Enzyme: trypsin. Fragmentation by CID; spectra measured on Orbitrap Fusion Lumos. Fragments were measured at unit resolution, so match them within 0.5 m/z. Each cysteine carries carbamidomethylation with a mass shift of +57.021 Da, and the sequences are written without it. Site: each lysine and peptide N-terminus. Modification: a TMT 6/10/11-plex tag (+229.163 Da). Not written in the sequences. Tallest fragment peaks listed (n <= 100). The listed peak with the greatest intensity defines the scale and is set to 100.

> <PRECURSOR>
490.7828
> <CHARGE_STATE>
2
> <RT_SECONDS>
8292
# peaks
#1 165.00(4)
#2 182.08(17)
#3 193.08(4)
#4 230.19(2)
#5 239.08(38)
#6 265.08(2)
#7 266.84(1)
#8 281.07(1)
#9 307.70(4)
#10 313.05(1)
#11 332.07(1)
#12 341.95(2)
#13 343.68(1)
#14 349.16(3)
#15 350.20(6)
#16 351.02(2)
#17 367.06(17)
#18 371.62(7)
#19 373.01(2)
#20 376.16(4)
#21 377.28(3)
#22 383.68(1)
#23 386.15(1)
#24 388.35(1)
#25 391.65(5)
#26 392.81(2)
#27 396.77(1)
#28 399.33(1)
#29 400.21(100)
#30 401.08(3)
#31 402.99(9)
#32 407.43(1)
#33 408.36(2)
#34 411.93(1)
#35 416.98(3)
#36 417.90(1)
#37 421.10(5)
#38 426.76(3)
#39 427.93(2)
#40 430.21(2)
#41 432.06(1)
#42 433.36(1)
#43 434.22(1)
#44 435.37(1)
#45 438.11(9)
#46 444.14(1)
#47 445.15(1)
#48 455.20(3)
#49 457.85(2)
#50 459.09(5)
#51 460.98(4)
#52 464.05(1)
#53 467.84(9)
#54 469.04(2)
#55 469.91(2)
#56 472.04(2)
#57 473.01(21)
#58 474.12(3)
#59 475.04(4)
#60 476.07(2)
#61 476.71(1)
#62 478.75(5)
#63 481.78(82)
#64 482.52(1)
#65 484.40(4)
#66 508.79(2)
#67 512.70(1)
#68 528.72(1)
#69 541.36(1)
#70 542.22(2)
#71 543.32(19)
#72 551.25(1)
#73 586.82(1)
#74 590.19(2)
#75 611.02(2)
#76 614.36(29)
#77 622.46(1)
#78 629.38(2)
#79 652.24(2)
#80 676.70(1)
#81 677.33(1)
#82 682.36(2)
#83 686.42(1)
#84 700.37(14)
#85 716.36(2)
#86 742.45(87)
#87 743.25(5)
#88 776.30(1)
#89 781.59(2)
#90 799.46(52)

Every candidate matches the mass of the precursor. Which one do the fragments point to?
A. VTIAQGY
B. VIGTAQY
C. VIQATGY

Answer: A, VTIAQGY.

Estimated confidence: 99%
Peak assignments: 182.08 y1, 239.08 y2, 367.06 y3, 438.11 y4, 430.21 b2, 543.32 b3, 614.36 b4, 742.45 b5, 799.46 b6, 349.16 y3-H2O, 350.20 y3-NH3, 421.10 y4-NH3, 481.78 p-H2O^2, 351.02 y3-NH3 isotope, 743.25 b5 isotope